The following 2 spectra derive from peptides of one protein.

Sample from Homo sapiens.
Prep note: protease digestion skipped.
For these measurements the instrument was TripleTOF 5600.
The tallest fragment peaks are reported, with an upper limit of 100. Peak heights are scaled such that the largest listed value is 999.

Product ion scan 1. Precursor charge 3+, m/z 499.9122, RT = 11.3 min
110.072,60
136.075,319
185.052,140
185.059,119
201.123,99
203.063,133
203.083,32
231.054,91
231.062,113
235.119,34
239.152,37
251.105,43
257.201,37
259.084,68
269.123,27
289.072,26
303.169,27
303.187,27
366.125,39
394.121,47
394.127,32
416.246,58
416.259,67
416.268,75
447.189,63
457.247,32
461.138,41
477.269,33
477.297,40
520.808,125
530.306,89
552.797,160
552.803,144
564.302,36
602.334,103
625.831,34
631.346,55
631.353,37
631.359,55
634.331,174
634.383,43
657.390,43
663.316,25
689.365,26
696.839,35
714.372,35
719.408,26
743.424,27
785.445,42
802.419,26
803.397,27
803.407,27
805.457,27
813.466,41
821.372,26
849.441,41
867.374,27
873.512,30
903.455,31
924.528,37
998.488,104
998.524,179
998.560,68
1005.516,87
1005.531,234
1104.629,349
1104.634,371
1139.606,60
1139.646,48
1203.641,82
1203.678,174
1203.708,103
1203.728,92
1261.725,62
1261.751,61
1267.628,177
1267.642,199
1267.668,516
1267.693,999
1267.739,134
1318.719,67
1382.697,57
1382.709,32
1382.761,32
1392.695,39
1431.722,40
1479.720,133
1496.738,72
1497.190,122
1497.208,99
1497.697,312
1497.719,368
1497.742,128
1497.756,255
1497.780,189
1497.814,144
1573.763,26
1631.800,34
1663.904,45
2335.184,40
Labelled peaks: y10 (1267.67); p (1497.72); imm. Y (136.08); y8 (1005.53); y10-CH4SO (1203.68); y10^2+ (634.33); y9^2+ (552.80); a2 (203.06); y9-CH4SO^2+ (520.81); b2 (231.06); y10-CH4SO^2+ (602.33); y4 (530.31); y3 (416.26); y11 (1382.70); y7 (849.44); a3 (366.13); y5 (631.35); y10-NH3^2+ (625.83); b3 (394.13); b7 (867.37)
Candidates, best first:
* DDYVRAM[Oxidation]TNLRQ	99%

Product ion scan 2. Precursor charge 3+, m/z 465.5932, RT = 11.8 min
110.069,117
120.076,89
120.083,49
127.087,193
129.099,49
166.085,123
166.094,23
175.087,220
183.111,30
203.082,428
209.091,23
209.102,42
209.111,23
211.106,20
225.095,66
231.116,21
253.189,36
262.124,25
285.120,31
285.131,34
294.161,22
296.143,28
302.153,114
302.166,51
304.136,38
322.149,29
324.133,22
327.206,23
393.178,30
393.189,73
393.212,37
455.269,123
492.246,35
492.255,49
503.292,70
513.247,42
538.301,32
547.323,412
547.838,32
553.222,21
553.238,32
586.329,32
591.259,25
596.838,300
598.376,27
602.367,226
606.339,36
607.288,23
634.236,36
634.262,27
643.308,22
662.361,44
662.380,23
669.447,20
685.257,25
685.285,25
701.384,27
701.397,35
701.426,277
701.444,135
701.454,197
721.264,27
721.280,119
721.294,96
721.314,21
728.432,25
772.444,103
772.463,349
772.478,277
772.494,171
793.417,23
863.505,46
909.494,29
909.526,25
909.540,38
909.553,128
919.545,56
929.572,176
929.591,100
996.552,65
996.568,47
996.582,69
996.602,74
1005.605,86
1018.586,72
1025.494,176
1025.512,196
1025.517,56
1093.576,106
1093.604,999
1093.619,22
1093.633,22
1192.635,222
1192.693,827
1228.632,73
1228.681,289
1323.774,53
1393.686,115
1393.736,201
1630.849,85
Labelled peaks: y11 (1093.60); y12 (1192.69); b2 (203.08); y8 (772.46); y12^2+ (596.84); y7 (701.43); y6 (602.37); a2 (175.09); y9^2+ (455.27); imm. H (110.07); b3 (302.15); PSHA internal (393.19); y5 (503.29); SH internal (225.10); y10 (996.55); PSHAV internal (492.26); y13^2+ (662.36); HA internal (209.10); PSH-H2O internal (304.14); y11-H2O^2+ (538.30); PSH internal (322.15); y9 (909.53); b8 (793.42); MV internal (231.12)
Candidates, best first:
* AMVPSHAVVARTVG	99%

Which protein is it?
Serotransferrin (TF, Q29443, Bos taurus).

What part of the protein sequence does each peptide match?
AMVPSHAVVARTVG (267-280), DDYVRAMTNLRQ (678-689).

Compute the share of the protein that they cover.
They cover 4% of the protein, 26 of its 704 residues.